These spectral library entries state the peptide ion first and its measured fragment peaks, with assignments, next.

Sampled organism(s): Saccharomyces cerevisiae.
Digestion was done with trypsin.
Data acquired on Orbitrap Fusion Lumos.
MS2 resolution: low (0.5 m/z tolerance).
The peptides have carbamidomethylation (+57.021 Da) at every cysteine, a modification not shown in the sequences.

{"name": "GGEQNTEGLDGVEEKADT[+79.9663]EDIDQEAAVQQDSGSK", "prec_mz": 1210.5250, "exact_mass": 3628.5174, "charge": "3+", "peaks": [[129.16, 445], [136.00, 277], [147.02, 285, "y1"], [187.15, 202], [199.10, 204], [216.14, 179, "a3 or y2-H2O"], [227.17, 192], [240.12, 646], [244.21, 513], [270.15, 218], [288.06, 192], [291.10, 200, "y3"], [312.92, 201], [315.05, 203], [327.13, 296], [328.11, 245], [329.07, 299], [340.04, 182], [344.10, 183, "a4"], [356.12, 205], [371.17, 176], [372.22, 380, "b4"], [378.14, 999, "y4"], [379.09, 225, "y4 isotope"], [384.08, 187], [401.23, 178], [423.15, 177], [436.91, 185], [441.20, 204], [444.35, 183], [493.09, 424, "y5"], [494.13, 187, "y5 isotope"], [497.31, 193], [521.76, 321], [534.24, 207], [542.08, 456], [550.67, 226], [552.38, 176], [553.71, 338], [568.27, 219], [569.98, 582], [603.31, 352], [604.27, 562], [605.03, 208], [621.20, 619, "y6"], [626.29, 184], [627.32, 183], [634.57, 270], [635.43, 270], [644.18, 214], [649.05, 188], [679.99, 229], [681.22, 174], [682.24, 183], [705.17, 344], [729.19, 282], [731.45, 307], [732.38, 556], [733.34, 330], [749.26, 702, "y7"], [757.17, 259], [785.30, 208], [840.25, 228], [845.28, 200], [848.43, 847, "y8"], [849.24, 237, "y8 isotope"], [852.13, 185], [870.35, 224], [919.36, 844, "y9"], [920.39, 294, "y9 isotope"], [943.60, 174], [983.98, 195], [990.44, 667, "y10"], [991.34, 574], [999.48, 393], [1001.34, 226, "b10"], [1010.60, 264], [1014.57, 232], [1042.55, 687], [1043.52, 305], [1056.17, 268], [1058.83, 234], [1095.66, 229], [1105.01, 181], [1106.49, 454], [1107.49, 192], [1119.62, 211, "y11"], [1120.57, 183, "y11 isotope"], [1154.47, 202], [1172.22, 374], [1188.67, 193], [1189.61, 218], [1230.60, 382], [1247.59, 234, "y12"], [1266.38, 189], [1269.44, 175, "b13-NH3"], [1270.87, 177], [1358.68, 188], [1363.74, 382], [1400.38, 297]]}
Certainty: fairly high
Other candidates: GGEQNT[+79.9663]EGLDGVEEKADTEDIDQEAAVQQDSGSK - very low

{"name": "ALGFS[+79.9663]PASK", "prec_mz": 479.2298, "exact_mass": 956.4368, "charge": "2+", "peaks": [[120.22, 20], [129.12, 57, "y1-H2O"], [130.12, 26], [136.08, 23], [141.10, 19], [147.06, 40, "y1"], [157.09, 999, "a2"], [158.19, 64], [167.11, 23, "b2-H2O"], [169.27, 29], [171.20, 44], [177.01, 47], [185.14, 190, "b2"], [186.08, 39], [194.81, 18], [199.20, 23], [200.28, 22], [205.05, 22], [216.19, 47, "y2-H2O"], [217.07, 31], [221.05, 29], [228.29, 16], [234.18, 195, "y2"], [235.15, 20], [236.28, 38], [238.14, 98], [239.23, 27], [242.12, 26, "b3"], [246.21, 16], [254.10, 26], [256.06, 54], [274.14, 63], [278.29, 21], [287.18, 18], [290.24, 24], [294.00, 24], [303.32, 17], [305.20, 42, "y3"], [307.06, 18], [308.19, 16], [309.37, 18], [310.13, 20], [325.15, 32], [333.00, 17], [334.26, 24], [336.08, 30], [338.62, 40], [343.17, 33], [348.21, 16], [355.56, 18], [357.00, 20], [358.96, 26], [364.14, 21], [366.10, 16], [371.17, 27, "b4-H2O"], [372.07, 26], [377.36, 19], [379.37, 20], [382.06, 21], [384.18, 75], [385.23, 18], [389.14, 17], [397.26, 31], [400.35, 32], [402.18, 675, "y4"], [403.17, 118, "y4 isotope"], [407.41, 16], [408.32, 21], [414.33, 19], [418.02, 17], [426.17, 16], [430.03, 28], [433.18, 17], [440.18, 18], [442.41, 29], [443.41, 23], [444.23, 22], [448.59, 24], [453.22, 73], [454.07, 55], [456.28, 23], [461.13, 43], [464.96, 20], [471.23, 246, "y5-H3PO4"], [472.13, 40, "y5-H3PO4 isotope"], [490.11, 24], [511.16, 19], [529.33, 56], [569.30, 38, "y5"], [570.37, 31], [618.27, 111, "y6-H3PO4"], [619.19, 33, "y6-H3PO4 isotope"], [657.31, 30], [675.29, 585, "y7-H3PO4"], [676.30, 240, "y7-H3PO4 isotope"], [693.42, 31], [727.37, 23], [773.31, 172, "y7"], [774.40, 55, "y7 isotope"], [788.56, 36]]}
Certainty: high

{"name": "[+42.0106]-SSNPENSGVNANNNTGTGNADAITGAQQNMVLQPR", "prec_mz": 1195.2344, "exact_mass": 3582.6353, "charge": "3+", "peaks": [[175.06, 180, "y1"], [184.01, 62], [199.10, 68, "b2-H2O"], [202.06, 131], [227.16, 148], [239.23, 58], [243.17, 60], [255.13, 160, "y2-NH3"], [267.10, 74], [272.11, 999, "y2"], [273.17, 131], [296.14, 95], [300.09, 58], [313.24, 133], [314.06, 87], [331.16, 126, "b3"], [341.13, 261], [355.17, 122], [358.13, 90], [382.03, 75], [383.04, 77], [400.22, 460, "y3"], [401.04, 90, "y3 isotope"], [410.26, 73], [411.18, 101, "b4-NH3"], [414.15, 63], [429.12, 136, "y7^2"], [456.22, 61], [467.38, 104], [485.19, 102], [490.40, 78], [513.25, 320, "y4"], [514.19, 83, "y4 isotope"], [525.24, 84], [539.25, 88, "b5-H2O"], [540.10, 92, "b5-NH3"], [548.24, 87], [556.25, 117], [584.28, 62], [608.24, 72], [612.29, 207, "y5"], [613.26, 127], [627.14, 76], [633.25, 61], [639.19, 75], [652.39, 74], [654.40, 66], [671.22, 66, "b6"], [694.79, 76], [697.26, 73], [713.54, 62], [714.50, 106], [715.29, 61], [723.18, 66], [724.19, 73], [736.88, 81], [743.43, 76, "y6"], [744.39, 90], [754.29, 90], [758.31, 70, "b7"], [780.32, 58], [802.39, 59], [825.30, 93], [830.85, 116], [840.54, 91], [847.87, 83], [857.42, 245, "y7"], [858.56, 86, "y7 isotope"], [897.44, 60], [905.38, 66], [925.72, 60], [936.26, 88, "b19^2"], [969.34, 61], [978.56, 67], [980.57, 79], [985.51, 141, "y8"], [986.51, 130], [994.63, 81], [999.42, 63], [1056.26, 89], [1093.12, 61], [1097.53, 67], [1103.98, 123], [1113.51, 315, "y9"], [1114.66, 151, "y9 isotope"], [1115.62, 76], [1184.61, 164, "y10"], [1185.70, 105, "y10 isotope"], [1237.54, 63], [1241.68, 457, "y11"], [1242.67, 213, "y11 isotope"], [1243.72, 129], [1247.95, 59], [1325.76, 121], [1342.74, 471, "y12"], [1343.73, 479, "y12 isotope"], [1344.78, 236], [1357.03, 71], [1455.86, 90, "y13"], [1527.88, 58]]}
Certainty: high